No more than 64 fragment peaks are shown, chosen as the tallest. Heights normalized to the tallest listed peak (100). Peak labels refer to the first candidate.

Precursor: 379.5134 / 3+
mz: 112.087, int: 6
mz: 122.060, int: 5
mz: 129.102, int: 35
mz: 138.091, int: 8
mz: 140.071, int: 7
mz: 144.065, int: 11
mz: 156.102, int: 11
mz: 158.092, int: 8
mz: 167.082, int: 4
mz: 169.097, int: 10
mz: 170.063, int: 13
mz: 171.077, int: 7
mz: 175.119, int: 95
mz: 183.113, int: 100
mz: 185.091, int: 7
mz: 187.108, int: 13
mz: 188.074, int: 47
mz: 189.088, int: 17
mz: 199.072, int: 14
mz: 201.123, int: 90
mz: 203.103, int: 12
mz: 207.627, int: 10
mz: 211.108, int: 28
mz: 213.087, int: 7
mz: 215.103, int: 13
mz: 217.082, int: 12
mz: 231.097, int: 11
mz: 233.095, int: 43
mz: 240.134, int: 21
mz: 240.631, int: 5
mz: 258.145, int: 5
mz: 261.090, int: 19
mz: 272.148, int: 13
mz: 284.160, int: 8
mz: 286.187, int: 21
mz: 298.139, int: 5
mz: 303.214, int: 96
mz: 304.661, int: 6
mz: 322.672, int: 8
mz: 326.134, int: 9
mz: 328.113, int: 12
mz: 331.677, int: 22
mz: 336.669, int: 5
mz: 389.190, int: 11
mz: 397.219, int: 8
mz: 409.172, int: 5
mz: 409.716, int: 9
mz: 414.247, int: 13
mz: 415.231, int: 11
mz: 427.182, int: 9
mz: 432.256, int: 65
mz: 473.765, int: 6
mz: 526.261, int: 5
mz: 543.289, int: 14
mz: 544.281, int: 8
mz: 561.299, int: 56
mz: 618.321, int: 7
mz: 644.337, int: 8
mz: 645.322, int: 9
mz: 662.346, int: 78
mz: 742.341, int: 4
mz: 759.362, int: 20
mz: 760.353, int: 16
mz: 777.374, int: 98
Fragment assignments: y1 (175.12) | y2 (303.21) | y3 (432.26) | y4 (561.30) | y5 (662.35) | y5^2+ (331.68) | y6 (777.37) | y6^2+ (389.19) | b2 (261.09) | y1-NH3 (158.09) | y2-NH3 (286.19) | y3-H2O (414.25) | y3-NH3 (415.23) | y3-H2O^2+ (207.63) | y4-H2O (543.29) | y4-H2O^2+ (272.15) | y5-H2O (644.34) | y5-NH3 (645.32) | y5-H2O^2+ (322.67) | y6-H2O (759.36) | y6-NH3 (760.35) | a2 (233.10) | VD-CO internal (187.11) | DT-CO internal (189.09) | DT-H2O internal (199.07) | TE-CO internal (203.10) | TE-H2O internal (213.09) | VD internal (215.10) | DT internal (217.08) | TE internal (231.10) | EK-H2O internal (240.13) | EK internal (258.15) | immonium R-NH3 (112.09)
Assignment: MEVDTEEKR, secure
Intensity explained: 64%
Stretches of unproven order: M1-E2

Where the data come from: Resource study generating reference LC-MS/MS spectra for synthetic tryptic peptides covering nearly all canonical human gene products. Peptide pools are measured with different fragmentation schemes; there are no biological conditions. The sample: run type: standard. The peptide ions were fragmented by HCD. The sample consists of synthetic peptides.